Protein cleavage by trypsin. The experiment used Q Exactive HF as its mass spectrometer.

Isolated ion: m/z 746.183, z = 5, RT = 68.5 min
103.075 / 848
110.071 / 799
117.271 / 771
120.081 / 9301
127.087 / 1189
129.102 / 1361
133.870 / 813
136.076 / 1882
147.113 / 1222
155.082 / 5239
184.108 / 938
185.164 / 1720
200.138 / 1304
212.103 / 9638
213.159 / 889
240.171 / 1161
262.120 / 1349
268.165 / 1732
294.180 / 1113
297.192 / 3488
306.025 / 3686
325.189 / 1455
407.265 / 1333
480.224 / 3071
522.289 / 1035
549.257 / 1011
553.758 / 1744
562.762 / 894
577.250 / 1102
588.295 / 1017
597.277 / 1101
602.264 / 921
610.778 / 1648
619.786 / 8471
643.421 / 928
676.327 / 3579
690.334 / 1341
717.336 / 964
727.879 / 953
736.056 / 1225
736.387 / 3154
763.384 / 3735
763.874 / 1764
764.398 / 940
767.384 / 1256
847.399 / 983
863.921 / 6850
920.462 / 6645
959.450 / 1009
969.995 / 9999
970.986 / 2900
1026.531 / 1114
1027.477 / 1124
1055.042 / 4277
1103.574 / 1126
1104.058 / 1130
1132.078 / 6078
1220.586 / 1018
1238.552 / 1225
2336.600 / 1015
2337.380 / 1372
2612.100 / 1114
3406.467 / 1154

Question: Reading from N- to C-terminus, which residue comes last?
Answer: K (lysine).

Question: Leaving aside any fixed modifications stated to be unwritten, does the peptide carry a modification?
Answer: Yes, carbamidomethylation on C26.

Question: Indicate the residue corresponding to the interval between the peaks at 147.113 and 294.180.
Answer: The observed gap, 147.067, agrees with the residue mass of phenylalanine (F), 147.068.

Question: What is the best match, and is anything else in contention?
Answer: PNPMHIDATFNIIGPGIVLSNPDRPC(+57.02)HQIDLFK, probability 0.99

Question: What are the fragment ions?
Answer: 970.00 y16^2+; 212.10 b2; 120.08 immonium F; 619.79 b11^2+; 863.92 y14^2+; 920.46 y15^2+; 1132.08 y20^2+; 155.08 int(GP); 1055.04 y18^2+; 763.38 y12^2+; 676.33 b12^2+; 736.39 y19^3+ M+1; 480.22 b9-H2O^2+; 553.76 b10-H2O^2+; 268.17 int(IGP); 185.16 int(IV-CO); 610.78 b11-H2O^2+; 325.19 int(IGPG); 129.10 y1-H2O; 262.12 int(FN); 690.33 b6; 407.27 y3; 736.06 y19^3+; 1238.55 b11; 147.11 y1; 127.09 int(GP-CO); 1103.57 y19^2+; 1026.53 y17^2+; 294.18 y2; 577.25 b5; 522.29 y4; 549.26 a5; 959.45 b9-H2O; 184.11 a2; 562.76 b10^2+; 213.16 int(IV); 110.07 immonium H

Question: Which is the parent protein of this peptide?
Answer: Glycine amidinotransferase, mitochondrial (GATM, P50440), residues 299 to 331.

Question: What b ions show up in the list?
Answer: b2, b5, b6, b10, b11 and b12.